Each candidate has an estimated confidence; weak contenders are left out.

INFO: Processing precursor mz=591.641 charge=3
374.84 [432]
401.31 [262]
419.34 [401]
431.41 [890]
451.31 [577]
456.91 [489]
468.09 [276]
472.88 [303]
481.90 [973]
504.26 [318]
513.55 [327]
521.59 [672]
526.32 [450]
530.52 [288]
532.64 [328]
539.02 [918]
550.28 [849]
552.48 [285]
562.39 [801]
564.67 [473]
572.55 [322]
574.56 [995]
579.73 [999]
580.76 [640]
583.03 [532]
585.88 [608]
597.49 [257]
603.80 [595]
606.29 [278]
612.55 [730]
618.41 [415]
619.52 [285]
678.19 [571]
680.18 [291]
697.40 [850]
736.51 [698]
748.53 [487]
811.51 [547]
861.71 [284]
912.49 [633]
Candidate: K(+304.21)EWLTNFMEDR (strong)
Calculated mass: 1771.8888 Da | Matched intensity: 54% | Bond coverage: 7 of 10 | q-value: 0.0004 | Observed mass: 1771.901 Da | Order not shown by the fragments: K1-E2, E9-R11
Matched peaks: 374.84 = b3(2+) | 401.31 = y3-H2O | 419.34 = y3 | 431.41 = b4(2+) | 456.91 = y7(2+) | 481.90 = b5(2+) | 513.55 = y8(2+) | 539.02 = b6(2+) | 550.28 = y4 | 562.39 = b2 | 585.88 = p-H2O(3+) | 597.49 = y9-H2O(2+) | 606.29 = y9(2+) | 612.55 = b7(2+) | 678.19 = b8(2+) | 697.40 = y5 | 748.53 = b3 | 811.51 = y6 | 861.71 = b4 | 912.49 = y7

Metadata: The sample derives from Homo sapiens. The study maps protein targets of stereochemically defined, alkyne-tagged tryptoline acrylamide electrophiles (stereoprobes) in human cancer cells. It combines protein-directed and cysteine-directed activity-based protein profiling of compound-treated cells. Each run appears to combine several compound treatments in one multiplexed sample. Sample details: strain: Ramos; material: cells. The peptides come from proteins digested with trypsin. MS/MS fragmentation: CID. Expect fragment mass errors of up to 0.5 m/z.